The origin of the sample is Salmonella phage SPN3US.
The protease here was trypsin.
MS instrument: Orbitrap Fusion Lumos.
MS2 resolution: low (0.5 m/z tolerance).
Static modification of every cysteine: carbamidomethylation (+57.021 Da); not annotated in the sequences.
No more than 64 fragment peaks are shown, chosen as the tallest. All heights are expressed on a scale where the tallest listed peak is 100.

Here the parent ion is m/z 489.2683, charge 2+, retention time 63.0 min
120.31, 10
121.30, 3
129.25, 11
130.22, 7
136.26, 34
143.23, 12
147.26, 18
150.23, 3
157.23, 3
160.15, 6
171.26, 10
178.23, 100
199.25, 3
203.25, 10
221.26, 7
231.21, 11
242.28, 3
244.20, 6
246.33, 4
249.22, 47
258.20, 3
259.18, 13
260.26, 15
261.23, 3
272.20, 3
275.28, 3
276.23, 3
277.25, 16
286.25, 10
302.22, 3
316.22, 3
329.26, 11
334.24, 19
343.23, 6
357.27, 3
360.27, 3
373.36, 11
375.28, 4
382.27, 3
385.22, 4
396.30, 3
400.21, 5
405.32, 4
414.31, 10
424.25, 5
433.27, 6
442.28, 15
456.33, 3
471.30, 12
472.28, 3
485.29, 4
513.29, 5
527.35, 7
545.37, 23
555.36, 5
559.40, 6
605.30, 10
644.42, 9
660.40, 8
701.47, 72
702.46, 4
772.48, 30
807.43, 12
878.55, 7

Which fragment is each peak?
147.26 -> y1 +K; 260.26 -> y2 +I; 373.36 -> y3 +I; 545.37 -> y5 +GD; 644.42 -> y6 +V; 701.47 -> y7 +G; 772.48 -> y8 +A; 277.25 -> b2 +(ac)-YA; 334.24 -> b3 +G; 433.27 -> b4 +V; 605.30 -> b6 +GD; 129.25 -> y1-18; 242.28 -> y2-18; 471.30 -> y4-17; 527.35 -> y5-18; 259.18 -> b2-18; 316.22 -> b3-18; 178.23 -> a1; 249.22 -> a2; 405.32 -> a4; 136.26 -> imm Y; 702.46 -> y7 13C

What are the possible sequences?
1. (ac)-YAGVGDIIK, probability 0.85

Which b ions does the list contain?
b2, b3, b4 and b6.

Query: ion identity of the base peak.
The ion a1 accounts for m/z 178.23: the first residue (Y), charge 1+, minus CO.

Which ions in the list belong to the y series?
y1, y2, y3, y5, y6, y7 and y8.